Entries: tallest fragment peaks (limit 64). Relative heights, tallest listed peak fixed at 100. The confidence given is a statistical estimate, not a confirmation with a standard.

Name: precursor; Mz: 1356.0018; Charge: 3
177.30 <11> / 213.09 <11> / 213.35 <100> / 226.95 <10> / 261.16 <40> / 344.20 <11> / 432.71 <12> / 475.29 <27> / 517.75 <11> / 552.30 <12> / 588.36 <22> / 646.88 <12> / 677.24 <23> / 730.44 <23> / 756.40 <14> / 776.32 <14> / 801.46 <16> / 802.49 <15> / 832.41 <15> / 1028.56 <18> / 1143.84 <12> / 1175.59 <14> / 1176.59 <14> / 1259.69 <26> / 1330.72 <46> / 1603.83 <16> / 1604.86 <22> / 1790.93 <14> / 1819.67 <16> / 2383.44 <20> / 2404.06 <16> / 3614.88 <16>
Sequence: SGKPTVDFPVFPDYGEDVYYSVSSVATDELAAALTIGGK
Estimated probability: 90%
Elemental formula: C185H277N41O62 | Precursor mass error: +1.3 ppm | Share of listed intensity explained: 40% | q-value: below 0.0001 | Neutral mass: 4064.984 Da
Explained peaks: 261.16: y3, 475.29: y5, 588.36: y6, 730.44: y8, 832.41: b8, 1028.56: b10, 1175.59: b11, 1176.59: b11 iso1, 1259.69: y13, 1330.72: y14, 1603.83: y17

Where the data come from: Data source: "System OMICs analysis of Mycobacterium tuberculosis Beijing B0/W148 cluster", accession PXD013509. organism=Mycobacterium tuberculosis. Sample details: material: cells; medium: Middlebrook 7H9 with OADC; extract: whole-cell lysate, in-gel trypsin digest. The sample was digested using trypsin. Recorded on Q Exactive.